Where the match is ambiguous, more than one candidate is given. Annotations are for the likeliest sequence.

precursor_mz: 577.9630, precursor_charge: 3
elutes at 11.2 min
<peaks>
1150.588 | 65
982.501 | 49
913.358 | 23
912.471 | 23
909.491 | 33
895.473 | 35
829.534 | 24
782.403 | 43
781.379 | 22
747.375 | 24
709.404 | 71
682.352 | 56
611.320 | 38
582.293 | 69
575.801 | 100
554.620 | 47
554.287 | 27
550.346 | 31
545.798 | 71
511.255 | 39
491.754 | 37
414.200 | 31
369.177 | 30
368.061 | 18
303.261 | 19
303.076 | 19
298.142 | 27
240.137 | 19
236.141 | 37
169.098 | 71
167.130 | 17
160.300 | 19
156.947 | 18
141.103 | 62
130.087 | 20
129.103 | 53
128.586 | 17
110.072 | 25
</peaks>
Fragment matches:
* 709.404 = y(6)
* 895.473 = y(8)
* 982.501 = y(9)
* 491.754 = y(9)++
* 1150.588 = y(11)
* 575.801 = y(11)++
* 611.320 = y(12)++
* 682.352 = y(14)++
* 782.403 = y(16)++
* 554.287 = y(17)+++
* 169.098 = b(2)
* 240.137 = b(3)
* 369.177 = b(4)
* 511.255 = b(6)
* 582.293 = b(7)
* 129.103 = y(1)-H2O
* 130.087 = y(1)-NH3
* 141.103 = a(2)
* 298.142 = int PAE
* 554.620 = y(17)+++ isotope
Possible identities: {"APAEAAAPASGEGSYRVK": "90%"}
Error: +4.8 ppm
Matched intensity: 67%
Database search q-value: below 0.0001
Source protein: Peptidoglycan-binding protein LysM (C3Y92_13745, A0A4P6HM01)
Measured neutral mass: 1730.867 Da
Order not fixed by the main ion series: P8-A9, G11-E12, G13-K18

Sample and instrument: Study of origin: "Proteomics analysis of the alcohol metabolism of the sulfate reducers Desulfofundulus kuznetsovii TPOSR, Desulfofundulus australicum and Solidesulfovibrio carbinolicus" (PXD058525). Sample details: material: cells; genotype: wild type; treatment: electron donor: ethanol; dose: 20 mM; medium: sulfate basal medium with cobalt and vitamin B12; time: mid-exponential phase. Proteolysis: trypsin. These are HCD spectra acquired on Orbitrap Exploris 480.